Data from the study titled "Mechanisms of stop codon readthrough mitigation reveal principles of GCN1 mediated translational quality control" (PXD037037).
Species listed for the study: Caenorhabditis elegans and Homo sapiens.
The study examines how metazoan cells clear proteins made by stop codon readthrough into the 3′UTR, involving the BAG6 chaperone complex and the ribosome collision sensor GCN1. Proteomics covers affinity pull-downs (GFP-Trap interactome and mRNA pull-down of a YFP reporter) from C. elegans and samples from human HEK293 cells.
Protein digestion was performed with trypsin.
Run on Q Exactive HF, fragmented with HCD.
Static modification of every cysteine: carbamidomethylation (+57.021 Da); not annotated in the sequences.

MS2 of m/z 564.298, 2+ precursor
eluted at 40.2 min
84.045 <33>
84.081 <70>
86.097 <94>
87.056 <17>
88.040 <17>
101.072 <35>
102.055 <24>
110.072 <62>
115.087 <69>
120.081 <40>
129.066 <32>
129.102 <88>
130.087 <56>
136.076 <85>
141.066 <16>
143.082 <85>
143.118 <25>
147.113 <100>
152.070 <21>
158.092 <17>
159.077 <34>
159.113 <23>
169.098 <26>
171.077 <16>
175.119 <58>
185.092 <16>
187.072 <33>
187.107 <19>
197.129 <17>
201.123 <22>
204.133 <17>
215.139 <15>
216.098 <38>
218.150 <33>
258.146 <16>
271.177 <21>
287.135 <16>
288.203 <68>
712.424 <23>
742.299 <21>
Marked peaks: 84.081 Imm-K-NH3, 86.097 Imm-L/I, 88.040 Imm-D, 110.072 Imm-H, 115.087 a2+, 120.081 Imm-F, 129.102 y1-H2O+, 130.087 y1-NH3+, 143.082 b2+, 147.113 y1+, 201.123 y2-NH3+, 218.150 y2+, 712.424 y6+
Likeliest peptide: AAADSPHFIAK 90%
Calculated monoisotopic mass: 1126.5771 Da
Explained intensity: 50%
Protein match: Kettin homolog (ketn-1, V6CLP5)
Position in protein: 4867-4877
Neutral mass: 1126.581 Da